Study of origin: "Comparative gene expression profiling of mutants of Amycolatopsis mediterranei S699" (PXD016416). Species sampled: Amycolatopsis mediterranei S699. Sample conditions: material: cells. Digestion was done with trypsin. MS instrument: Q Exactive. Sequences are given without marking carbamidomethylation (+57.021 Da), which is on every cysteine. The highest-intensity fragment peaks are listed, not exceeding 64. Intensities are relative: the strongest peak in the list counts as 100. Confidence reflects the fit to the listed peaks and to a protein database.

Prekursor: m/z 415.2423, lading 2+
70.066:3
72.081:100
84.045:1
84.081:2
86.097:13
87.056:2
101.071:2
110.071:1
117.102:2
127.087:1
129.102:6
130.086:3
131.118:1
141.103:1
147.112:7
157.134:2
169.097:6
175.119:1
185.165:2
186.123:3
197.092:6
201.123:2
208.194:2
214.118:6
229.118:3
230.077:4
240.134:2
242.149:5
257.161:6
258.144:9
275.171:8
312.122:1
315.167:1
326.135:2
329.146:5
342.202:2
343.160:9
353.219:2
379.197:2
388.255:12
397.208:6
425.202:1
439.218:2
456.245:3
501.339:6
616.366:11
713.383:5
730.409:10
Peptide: VNDILQK (secure)
Calculated monoisotopic mass: 828.4705 Da; Mass error: -0.6 ppm; Matched intensity: 87%; Bonds covered: 6 of 6; Source protein: ABC transporter substrate-binding protein (RAM_12015, A0A9R0NUI9); Measured neutral mass: 828.470 Da; Residues whose order the peaks leave open: none
Ion assignments:
  147.112 y(1)
  275.171 y(2)
  388.255 y(3)
  501.339 y(4)
  616.366 y(5)
  730.409 y(6)
  214.118 b(2)
  329.146 b(3)
  129.102 y(1)-H2O
  130.086 y(1)-NH3
  257.161 y(2)-H2O
  258.144 y(2)-NH3
  713.383 y(6)-NH3
  197.092 b(2)-NH3
  312.122 b(3)-NH3
  425.202 b(4)-NH3
  186.123 a(2)
  201.123 DI-CO internal
  229.118 DI internal
  230.077 ND internal
  242.149 LQ internal
  342.202 DIL internal
  343.160 NDI internal
  456.245 NDIL internal
  72.081 imm V
  84.045 imm Q-NH3
  84.081 imm K-NH3
  86.097 imm L/I
  87.056 imm N
  101.071 imm Q